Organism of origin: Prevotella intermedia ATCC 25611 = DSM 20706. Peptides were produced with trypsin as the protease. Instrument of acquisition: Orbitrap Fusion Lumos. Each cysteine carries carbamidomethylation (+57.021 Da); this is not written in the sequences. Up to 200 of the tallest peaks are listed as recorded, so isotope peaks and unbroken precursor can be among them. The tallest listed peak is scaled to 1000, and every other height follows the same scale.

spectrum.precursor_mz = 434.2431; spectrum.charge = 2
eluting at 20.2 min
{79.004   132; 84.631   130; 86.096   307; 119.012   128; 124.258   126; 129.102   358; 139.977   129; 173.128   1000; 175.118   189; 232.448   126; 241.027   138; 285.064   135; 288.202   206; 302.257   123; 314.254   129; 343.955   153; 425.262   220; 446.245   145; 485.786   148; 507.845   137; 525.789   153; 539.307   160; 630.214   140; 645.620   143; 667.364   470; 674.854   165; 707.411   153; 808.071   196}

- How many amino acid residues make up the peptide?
  The peptide is 7 residues long.

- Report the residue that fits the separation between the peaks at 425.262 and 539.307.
  Difference 114.045, in line with asparagine (N) (residue mass 114.043).

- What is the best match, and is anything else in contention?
  SLQNHLR
P(correct): 0.99

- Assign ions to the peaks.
  175.118 = y1+ +R | 288.202 = y2+ +L | 425.262 = y3+ +H | 539.307 = y4+ +N | 667.364 = y5+ +Q | 173.128 = a2+ | 86.096 = immonium L/I

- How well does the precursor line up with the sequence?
  Calc. m/z 434.2434, error -0.7 ppm.

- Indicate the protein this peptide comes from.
  TonB-dependent receptor (CTM50_08075, A0A2D3NC41), residues 353 to 359; the same sequence is also encoded elsewhere (other genes: 11).

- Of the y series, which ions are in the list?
  y1, y2, y3, y4 and y5.

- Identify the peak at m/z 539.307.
  At m/z 539.307 the ion is y4+, which denotes the last 4 residues (NHLR), charge 1+.